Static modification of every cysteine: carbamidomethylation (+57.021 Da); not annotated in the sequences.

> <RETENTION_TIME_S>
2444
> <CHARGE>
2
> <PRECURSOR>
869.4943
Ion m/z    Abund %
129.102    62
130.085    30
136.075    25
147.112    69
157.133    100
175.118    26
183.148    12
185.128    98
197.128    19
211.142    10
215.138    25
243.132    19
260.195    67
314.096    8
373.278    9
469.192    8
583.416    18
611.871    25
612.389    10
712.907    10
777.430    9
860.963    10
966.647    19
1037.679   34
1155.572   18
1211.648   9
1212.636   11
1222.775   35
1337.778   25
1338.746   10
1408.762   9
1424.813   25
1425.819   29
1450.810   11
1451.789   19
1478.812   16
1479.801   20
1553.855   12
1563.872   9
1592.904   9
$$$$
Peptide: ALESDGQANLRPIIIK
ID confidence: 99%
Also possible: -
PTMs: none
Intensity explained: 71%
Cleavages seen: 9 of 15
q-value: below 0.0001
Observed mass: 1736.974 Da
Residues the ladder does not order: A1-L2, D5-Q7, N9-R11, P12-I13
Peak labels: y1 at 147.112; y2 at 260.195; y3 at 373.278; y5 at 583.416; y8 at 966.647; y9 at 1037.679; y12 at 1337.778; y13 at 1424.813; y13^2 at 712.907; y14 at 1553.855; y14^2 at 777.430; b2 at 185.128; b11 at 1155.572; y1-H2O at 129.102; y1-NH3 at 130.085; a2 at 157.133; PI-CO internal at 183.148; PI internal at 211.142; LE-CO internal at 215.138; LE internal at 243.132; y13 isotope at 1425.819

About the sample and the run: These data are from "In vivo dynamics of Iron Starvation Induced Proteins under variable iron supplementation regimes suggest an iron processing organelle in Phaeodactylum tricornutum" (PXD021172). Source organism: Phaeodactylum tricornutum. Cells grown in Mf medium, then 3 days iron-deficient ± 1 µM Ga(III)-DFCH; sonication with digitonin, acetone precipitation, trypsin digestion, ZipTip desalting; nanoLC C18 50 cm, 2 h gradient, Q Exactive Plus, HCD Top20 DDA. Sample conditions: material: cells. Peptides were produced with trypsin as the protease. The mass spectrometer used for acquisition was Q Exactive Plus.